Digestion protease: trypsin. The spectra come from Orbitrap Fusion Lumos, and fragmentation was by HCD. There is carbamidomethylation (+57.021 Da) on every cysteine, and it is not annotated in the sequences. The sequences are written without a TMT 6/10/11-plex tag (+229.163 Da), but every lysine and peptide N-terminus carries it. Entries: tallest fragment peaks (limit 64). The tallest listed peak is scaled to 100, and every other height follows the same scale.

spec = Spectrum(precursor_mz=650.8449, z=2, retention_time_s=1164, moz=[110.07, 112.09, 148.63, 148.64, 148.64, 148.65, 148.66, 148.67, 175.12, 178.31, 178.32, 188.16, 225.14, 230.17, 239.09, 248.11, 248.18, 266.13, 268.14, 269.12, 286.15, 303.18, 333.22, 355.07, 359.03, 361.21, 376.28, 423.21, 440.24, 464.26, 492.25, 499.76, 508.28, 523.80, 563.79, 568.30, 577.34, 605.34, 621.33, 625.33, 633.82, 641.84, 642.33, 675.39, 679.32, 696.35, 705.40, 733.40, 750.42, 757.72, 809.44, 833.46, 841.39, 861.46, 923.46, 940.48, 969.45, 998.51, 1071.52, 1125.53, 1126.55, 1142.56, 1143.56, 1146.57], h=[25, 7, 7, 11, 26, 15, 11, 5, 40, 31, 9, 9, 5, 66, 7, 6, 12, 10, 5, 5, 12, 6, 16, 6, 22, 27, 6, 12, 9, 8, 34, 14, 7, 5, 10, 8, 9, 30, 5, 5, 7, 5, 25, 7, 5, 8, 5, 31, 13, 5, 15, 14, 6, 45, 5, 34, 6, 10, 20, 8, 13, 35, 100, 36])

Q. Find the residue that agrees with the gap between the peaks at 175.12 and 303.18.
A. Delta = 128.06; match: glutamine (Q) (residue mass 128.06).

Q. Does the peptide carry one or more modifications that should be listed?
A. Negative.

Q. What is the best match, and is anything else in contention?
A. MMIQQHQR
How sure: 99%

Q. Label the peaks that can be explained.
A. 110.07 (immonium H), 112.09 (immonium R-NH3), 175.12 (y1), 230.17 (intact tag), 266.13 (QH internal), 286.15 (y2-NH3), 303.18 (y2), 333.22 (a1), 361.21 (b1), 423.21 (y3-NH3), 440.24 (y3), 464.26 (a2), 492.25 (b2), 499.76 (b6++), 563.79 (b7++), 568.30 (y4), 577.34 (a3), 605.34 (b3), 641.84 (precursor-H2O++), 642.33 (precursor-NH3++), 679.32 (y5-NH3), 696.35 (y5), 705.40 (a4), 733.40 (b4), 809.44 (y6), 833.46 (a5), 861.46 (b5), 923.46 (y7-NH3), 940.48 (y7), 998.51 (b6)

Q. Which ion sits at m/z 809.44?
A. That peak, m/z 809.44, is y6: the last 6 residues (IQQHQR), charge 1+.

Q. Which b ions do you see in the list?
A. b1, b2, b3, b4, b5, b6 and b7.

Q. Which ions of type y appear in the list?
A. y1, y2, y3, y4, y5, y6 and y7.